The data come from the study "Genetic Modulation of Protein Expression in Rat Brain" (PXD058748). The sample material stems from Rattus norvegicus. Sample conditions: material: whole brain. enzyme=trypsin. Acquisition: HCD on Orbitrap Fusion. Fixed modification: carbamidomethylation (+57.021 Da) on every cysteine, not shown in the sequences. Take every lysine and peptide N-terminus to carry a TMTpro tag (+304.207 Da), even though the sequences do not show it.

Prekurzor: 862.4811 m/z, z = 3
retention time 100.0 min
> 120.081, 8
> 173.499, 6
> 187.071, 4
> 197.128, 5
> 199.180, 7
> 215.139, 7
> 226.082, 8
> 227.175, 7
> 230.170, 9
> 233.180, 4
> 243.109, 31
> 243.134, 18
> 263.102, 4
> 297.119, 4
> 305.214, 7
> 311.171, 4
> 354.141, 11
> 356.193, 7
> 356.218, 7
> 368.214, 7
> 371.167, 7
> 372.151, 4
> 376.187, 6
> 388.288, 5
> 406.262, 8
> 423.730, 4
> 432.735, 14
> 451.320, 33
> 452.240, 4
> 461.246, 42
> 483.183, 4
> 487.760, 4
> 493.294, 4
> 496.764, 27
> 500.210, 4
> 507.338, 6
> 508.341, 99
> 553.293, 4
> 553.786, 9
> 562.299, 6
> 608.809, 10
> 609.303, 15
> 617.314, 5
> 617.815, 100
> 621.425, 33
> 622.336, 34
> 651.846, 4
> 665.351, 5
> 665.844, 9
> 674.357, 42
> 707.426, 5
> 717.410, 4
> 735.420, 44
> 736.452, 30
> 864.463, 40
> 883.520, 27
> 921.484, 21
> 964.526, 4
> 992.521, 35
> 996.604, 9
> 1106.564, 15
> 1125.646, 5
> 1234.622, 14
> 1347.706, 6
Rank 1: TSEIEGANQLLELFDLGK
Confidence: 0.99
Runners-up: nothing close
Mods: only the fixed ones; Molecular formula: C103[13C]14H191N23[15N]4O37; Theoretical neutral mass: 2584.4245 Da; Mass error: -1.2 ppm; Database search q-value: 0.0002; Observed mass: 2584.421 Da; Residues the ladder does not order: none
Explained peaks: 120.08 -> F immonium, 187.07 -> internal EG, 199.18 -> internal LL-CO, 215.14 -> internal EI-CO, 227.18 -> internal LL, 243.11 -> internal NQ, 243.13 -> internal EI, 263.10 -> internal FD, 305.21 -> whole tag, 356.19 -> internal NQL, 356.22 -> internal LLE, 371.17 -> internal GANQ, 372.15 -> internal EGAN, 376.19 -> internal LFD, 406.26 -> b(1), 451.32 -> y(1), 493.29 -> b(2), 508.34 -> y(2), 621.43 -> y(3), 622.34 -> b(3), 707.43 -> a(4), 717.41 -> b(4)-H2O, 735.42 -> b(4), 736.45 -> y(4), 864.46 -> b(5), 883.52 -> y(5), 921.48 -> b(6), 964.53 -> a(7), 992.52 -> b(7), 996.60 -> y(6), 1106.56 -> b(8), 1125.65 -> y(7), 1234.62 -> b(9), 1347.71 -> b(10)